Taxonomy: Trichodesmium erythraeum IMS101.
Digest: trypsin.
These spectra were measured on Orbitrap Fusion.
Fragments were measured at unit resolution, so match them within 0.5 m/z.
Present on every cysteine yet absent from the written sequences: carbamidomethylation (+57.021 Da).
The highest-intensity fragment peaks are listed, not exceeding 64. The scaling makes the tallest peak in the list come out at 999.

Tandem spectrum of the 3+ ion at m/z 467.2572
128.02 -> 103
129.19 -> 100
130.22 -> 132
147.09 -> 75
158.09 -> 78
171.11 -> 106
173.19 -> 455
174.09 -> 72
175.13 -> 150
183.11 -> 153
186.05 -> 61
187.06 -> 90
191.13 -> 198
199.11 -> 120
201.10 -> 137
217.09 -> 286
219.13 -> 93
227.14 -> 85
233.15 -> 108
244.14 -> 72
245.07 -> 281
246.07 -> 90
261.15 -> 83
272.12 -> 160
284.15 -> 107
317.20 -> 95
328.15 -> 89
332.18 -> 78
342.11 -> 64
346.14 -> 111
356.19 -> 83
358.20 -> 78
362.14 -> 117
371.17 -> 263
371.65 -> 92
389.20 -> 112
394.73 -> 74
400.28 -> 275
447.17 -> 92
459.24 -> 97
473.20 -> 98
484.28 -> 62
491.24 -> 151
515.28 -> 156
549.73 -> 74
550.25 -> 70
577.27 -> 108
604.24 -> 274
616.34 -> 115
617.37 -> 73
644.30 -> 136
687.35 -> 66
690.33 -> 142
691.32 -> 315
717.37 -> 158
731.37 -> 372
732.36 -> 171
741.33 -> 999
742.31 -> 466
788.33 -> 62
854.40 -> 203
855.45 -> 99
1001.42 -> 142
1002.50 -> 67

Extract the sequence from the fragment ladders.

Charge 3+ and m/z 467.2572 put the neutral mass of the precursor at 1398.750 Da.

y series, reading in from the C-terminus, initial value water plus a proton (19.018):
y1 175.13: +156.11 = R
y2 272.12: +96.99 = P
y3 400.28: +128.16 = K/Q
y4 515.28: +115.00 = D
y5 644.30: +129.02 = E
y6 741.33: +97.03 = P
y7 854.40: +113.07 = L/I
y8 1001.42: +147.02 = F
Taking the last y ion from MH+ leaves 398.34 = an open gap

Partial sequence: {398.34}FLPED(K/Q)PR. L = Leu or Ile.

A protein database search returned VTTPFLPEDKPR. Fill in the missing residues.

398.34 Da is VTTP, whose residues add up to 398.217.
Calculated mass 1398.751 Da; observed 1398.750 Da.

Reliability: confident
Fragment ions:
mz,ion
158.09,y1-NH3
173.19,a2
175.13,y1
183.11,b2-H2O
201.10,b2
272.12,y2
284.15,b3-H2O
371.65,y6++
400.28,y3
515.28,y4
549.73,y9++
604.24,b11-H2O++
644.30,y5
741.33,y6
742.31,y6 iso1
854.40,y7
855.45,y7 iso1
1001.42,y8
1002.50,y8 iso1